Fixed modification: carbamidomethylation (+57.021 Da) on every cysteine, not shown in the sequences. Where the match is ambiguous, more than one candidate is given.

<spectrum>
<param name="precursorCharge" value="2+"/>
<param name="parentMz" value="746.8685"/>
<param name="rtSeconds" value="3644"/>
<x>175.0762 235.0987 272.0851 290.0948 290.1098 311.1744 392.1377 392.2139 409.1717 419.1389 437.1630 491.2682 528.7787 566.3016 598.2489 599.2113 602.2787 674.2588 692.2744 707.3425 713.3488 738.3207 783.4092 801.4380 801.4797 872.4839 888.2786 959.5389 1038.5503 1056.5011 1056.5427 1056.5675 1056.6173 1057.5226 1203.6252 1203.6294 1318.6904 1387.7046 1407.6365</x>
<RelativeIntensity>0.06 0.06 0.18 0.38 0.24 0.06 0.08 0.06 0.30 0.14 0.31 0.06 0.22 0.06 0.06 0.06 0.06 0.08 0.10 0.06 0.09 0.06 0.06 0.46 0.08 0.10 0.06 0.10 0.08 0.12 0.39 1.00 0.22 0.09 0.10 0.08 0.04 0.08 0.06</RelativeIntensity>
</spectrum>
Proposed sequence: SSDFPSAPNVVSASK [90%]
Share of listed intensity explained: 57% | Backbone bonds with an ion: 5 of 14 | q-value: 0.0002 | Protein match: Epsin-2 (EPS-15-interacting protein 2) (Intersectin-EH-binding protein 2) (D915_004284, A0A4E0RDQ3) | Position in protein: 191-205 | Protein's organism: Fasciola hepatica | Precursor neutral mass: 1491.722 Da | Order taken from the database: S1-D3, P5-S6, P8-V11, S12-K15
Interpreted peaks: [(272.0851, "b3-18"), (290.0948, "b3"), (392.2139, "y4"), (409.1717, "a4"), (437.1630, "b4"), (528.7787, "y11^2+"), (692.2744, "b7"), (801.4380, "y8"), (872.4839, "y9"), (1038.5503, "y11-18"), (1056.5675, "y11"), (1203.6294, "y12"), (1387.7046, "y14-18")]

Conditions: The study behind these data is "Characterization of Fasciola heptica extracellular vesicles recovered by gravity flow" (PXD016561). Organism of origin: Fasciola hepatica. The sample: material: extracellular vesicles from excretory-secretory products; time: adult stage, 5 h culture; extract: gravity flow dialysis isolation. The peptides result from digestion with trypsin.